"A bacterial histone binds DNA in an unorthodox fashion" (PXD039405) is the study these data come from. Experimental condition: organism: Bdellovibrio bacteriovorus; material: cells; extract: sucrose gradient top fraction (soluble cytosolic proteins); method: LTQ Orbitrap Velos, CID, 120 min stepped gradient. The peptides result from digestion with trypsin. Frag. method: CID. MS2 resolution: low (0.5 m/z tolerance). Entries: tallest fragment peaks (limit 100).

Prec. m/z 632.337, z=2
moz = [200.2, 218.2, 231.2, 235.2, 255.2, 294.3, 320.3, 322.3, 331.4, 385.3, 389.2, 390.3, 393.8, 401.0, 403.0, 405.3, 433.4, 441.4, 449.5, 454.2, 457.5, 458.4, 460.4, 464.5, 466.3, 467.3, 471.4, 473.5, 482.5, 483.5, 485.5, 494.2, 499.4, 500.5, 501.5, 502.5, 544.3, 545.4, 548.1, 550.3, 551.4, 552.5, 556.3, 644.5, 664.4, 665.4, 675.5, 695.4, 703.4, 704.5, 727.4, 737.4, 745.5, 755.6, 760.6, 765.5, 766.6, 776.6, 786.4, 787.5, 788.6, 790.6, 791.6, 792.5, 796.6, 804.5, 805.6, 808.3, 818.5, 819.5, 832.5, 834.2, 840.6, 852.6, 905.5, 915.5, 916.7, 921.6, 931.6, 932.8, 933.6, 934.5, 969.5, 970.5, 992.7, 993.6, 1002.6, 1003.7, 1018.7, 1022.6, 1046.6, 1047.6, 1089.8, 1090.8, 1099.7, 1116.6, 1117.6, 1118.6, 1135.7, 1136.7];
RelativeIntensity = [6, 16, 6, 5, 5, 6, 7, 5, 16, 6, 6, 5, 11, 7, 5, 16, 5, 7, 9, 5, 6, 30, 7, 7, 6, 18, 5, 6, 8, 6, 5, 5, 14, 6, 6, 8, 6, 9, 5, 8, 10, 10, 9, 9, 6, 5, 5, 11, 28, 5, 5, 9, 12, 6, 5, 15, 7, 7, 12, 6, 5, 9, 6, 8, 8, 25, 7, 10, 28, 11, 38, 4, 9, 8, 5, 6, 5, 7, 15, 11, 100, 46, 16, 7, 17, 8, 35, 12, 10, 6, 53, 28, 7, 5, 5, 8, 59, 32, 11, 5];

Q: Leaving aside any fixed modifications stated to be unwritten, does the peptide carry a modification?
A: None to report.

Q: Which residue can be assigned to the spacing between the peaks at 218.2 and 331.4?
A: With a residue mass of 113.1, leucine or isoleucine (L/I) matches the gap of 113.2.

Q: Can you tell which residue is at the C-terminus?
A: Lysine (K).

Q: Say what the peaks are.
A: y2-H2O (200.2) | y2 (218.2) | b2-NH3 (255.2) | y3 (331.4) | y4 (460.4) | b9^2+ (467.3) | b5 (499.4) | b5 13C (500.5) | b6 (556.3) | b7 (703.4) | b7 13C (704.5) | y7 (765.5) | y7 13C (766.6) | b8-H2O (786.4) | b8 (804.5) | b8 13C (805.6) | a9 (905.5) | b9-H2O (915.5) | b9 (933.6) | b9 13C (934.5) | y10 (992.7) | y10 13C (993.6) | b10 (1046.6) | b10 13C (1047.6) | b11-H2O (1099.7) | b11 (1117.6) | b11 13C (1118.6)

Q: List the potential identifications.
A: DRGGLGFTEIAK - firm, 99%

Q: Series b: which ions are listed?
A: b5, b6, b7, b8, b9, b10 and b11.

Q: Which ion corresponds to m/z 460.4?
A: m/z 460.4 represents y4, namely the last 4 residues (EIAK), charge 1+.

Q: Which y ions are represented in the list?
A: y2, y3, y4, y7 and y10.